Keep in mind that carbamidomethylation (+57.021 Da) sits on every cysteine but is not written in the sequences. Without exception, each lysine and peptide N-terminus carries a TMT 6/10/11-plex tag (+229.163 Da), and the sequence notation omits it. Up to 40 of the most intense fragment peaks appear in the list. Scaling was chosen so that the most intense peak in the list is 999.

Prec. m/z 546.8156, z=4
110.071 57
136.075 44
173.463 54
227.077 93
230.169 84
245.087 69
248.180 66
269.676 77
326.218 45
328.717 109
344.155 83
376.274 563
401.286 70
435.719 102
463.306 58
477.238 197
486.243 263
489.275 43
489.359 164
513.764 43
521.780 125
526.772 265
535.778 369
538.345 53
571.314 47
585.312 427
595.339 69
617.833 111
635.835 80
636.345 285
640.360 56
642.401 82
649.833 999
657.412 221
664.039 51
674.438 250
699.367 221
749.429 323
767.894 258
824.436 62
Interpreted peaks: 110.07 (H immonium), 230.17 (tag ion), 376.27 (y1), 435.72 (b5^2), 477.24 (b6-H2O^2), 486.24 (b6^2), 489.36 (y2), 526.77 (b7-H2O^2), 535.78 (b7^2), 585.31 (b8^2), 595.34 (b3), 649.83 (b9^2), 657.41 (y4-NH3), 674.44 (y4), 699.37 (b10^2)
Candidates, best first: {"EVHM(ox)QTVVEVLQGIK": "99%"}
Molecular formula: C91[13C]8H168N22[15N]2O28S | Bond coverage: 10 of 14 | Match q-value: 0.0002 | Protein match: Actin-related protein 2/3 complex subunit 5 (CTHT_0005540, G0RY60) | Species: Chaetomium thermophilum | Residues the ladder does not order: E1-H3, M4-Q5, Q12-G13

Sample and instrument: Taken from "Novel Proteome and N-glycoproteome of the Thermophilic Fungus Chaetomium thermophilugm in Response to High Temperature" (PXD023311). The biological source of the sample is Thermochaetoides thermophila. Experimental condition: strain: CGMCC 3.17990; material: mycelium; medium: CCM medium; time: 3 days growth; temperature: 30, 50 and 55 °C mixed in one TMT set; fraction: 9. Proteins were proteolysed with trypsin. Spectra from Q Exactive Plus, fragmentation method HCD.